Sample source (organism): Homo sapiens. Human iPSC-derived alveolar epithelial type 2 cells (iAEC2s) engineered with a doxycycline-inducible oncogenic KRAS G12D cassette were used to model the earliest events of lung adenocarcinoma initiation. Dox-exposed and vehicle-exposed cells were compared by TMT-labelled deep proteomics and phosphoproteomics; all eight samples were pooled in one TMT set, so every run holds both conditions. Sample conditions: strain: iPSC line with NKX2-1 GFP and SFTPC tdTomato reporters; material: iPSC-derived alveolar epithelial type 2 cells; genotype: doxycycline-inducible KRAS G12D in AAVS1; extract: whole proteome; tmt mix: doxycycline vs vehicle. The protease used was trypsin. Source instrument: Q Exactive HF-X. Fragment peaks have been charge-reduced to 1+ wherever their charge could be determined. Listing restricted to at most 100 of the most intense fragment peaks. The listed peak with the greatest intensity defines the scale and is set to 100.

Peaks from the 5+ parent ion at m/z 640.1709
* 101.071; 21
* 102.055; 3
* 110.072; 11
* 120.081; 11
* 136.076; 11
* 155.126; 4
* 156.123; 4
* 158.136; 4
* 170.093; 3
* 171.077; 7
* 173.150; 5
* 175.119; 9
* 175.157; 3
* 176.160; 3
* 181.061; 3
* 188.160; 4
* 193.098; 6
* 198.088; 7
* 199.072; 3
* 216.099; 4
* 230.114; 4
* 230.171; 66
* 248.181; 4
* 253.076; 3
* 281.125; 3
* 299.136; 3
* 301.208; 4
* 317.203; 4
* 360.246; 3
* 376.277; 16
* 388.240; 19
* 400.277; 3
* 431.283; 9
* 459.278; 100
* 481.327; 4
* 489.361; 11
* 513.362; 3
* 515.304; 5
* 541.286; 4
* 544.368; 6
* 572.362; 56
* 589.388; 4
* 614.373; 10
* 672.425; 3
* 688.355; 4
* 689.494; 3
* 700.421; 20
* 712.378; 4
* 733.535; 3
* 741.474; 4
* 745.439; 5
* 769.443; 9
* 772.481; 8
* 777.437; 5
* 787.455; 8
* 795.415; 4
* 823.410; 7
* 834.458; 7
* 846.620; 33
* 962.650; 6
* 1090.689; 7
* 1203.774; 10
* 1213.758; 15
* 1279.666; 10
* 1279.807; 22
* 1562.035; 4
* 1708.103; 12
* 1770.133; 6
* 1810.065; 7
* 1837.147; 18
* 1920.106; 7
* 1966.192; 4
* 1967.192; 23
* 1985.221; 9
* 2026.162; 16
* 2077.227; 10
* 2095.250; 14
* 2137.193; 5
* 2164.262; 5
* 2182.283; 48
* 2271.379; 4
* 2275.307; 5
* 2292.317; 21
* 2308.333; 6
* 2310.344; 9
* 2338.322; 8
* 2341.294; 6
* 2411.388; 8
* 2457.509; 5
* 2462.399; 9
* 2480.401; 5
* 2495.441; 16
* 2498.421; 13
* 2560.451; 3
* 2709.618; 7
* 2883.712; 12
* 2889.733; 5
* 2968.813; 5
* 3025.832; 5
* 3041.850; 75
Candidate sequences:
* (tmt)-SAALQSTQSQEEFK(tmt)LEDLK(tmt)K(tmt) [0.99]
Chemical formula: C130[13C]16H242N30[15N]4O44
Bond coverage: 15 of 19
From protein: Axin interactor, dorsalization-associated protein (AIDA, Q96BJ3)
Measured neutral mass: 3195.818 Da
Residues whose order the peaks leave open: T7-Q10, F13-K14
Annotation: {"101.07": "Imm-Q", "102.06": "Imm-E", "120.08": "Imm-F", "230.17": "intact tag", "317.20": "b1", "360.25": "a2", "376.28": "y1", "388.24": "b2", "431.28": "a3", "459.28": "b3", "481.33": "y4 2+", "544.37": "a4", "572.36": "b4", "672.43": "a5", "700.42": "b5", "733.54": "y2", "769.44": "b6-H2O", "787.46": "b6", "846.62": "y3", "1090.69": "y5", "1203.77": "y6", "1708.10": "y8", "1837.15": "y9", "1966.19": "y10", "2077.23": "y11-NH3", "2164.26": "y12-NH3", "2292.32": "y13-NH3", "2480.40": "y15-NH3"}